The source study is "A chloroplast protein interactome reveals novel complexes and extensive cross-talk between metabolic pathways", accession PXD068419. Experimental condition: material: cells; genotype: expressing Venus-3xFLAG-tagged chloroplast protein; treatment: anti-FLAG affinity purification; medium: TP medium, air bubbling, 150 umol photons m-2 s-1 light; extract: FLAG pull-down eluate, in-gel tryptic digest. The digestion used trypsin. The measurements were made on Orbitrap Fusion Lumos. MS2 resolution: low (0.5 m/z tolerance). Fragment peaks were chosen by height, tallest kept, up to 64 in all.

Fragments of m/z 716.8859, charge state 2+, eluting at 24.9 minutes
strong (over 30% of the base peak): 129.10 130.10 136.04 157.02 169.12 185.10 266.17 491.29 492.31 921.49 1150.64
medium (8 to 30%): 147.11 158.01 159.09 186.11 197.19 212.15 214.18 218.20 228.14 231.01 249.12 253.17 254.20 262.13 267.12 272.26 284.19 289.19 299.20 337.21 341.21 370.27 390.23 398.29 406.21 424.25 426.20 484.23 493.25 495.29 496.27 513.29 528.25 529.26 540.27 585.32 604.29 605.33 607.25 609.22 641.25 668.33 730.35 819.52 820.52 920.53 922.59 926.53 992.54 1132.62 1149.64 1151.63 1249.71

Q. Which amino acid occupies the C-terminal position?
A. K, lysine.

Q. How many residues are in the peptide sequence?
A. Number of residues: 16.

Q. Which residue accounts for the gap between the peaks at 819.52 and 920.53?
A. Between the peaks lies a gap of 101.01, matching threonine (T), for which the residue mass is 101.05.

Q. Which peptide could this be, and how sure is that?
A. SPVGTATGSALTTAAK [firm, 99%]

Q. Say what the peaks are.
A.
- y1, 147.11
- y2, 218.20
- y3, 289.19
- y4, 390.23
- y5, 491.29
- y6, 604.29
- y9, 819.52
- y10, 920.53
- y13, 1149.64
- b2, 185.10
- b3, 284.19
- b4, 341.21
- b6, 513.29
- y1-18, 129.10
- y13-17, 1132.62
- b3-18, 266.17
- b5-18, 424.25
- b6-18, 495.29
- a2, 157.02
- a9, 730.35
- y11^2+ or b6-17, 496.27

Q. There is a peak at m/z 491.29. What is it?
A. For m/z 491.29, the assignment is y5: the last 5 residues (TTAAK), charge 1+.

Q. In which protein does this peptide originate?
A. Uncharacterized protein (CHLRE_08g374100v5, A0A2K3DHL6), residues 162 to 177.

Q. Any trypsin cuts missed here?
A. None.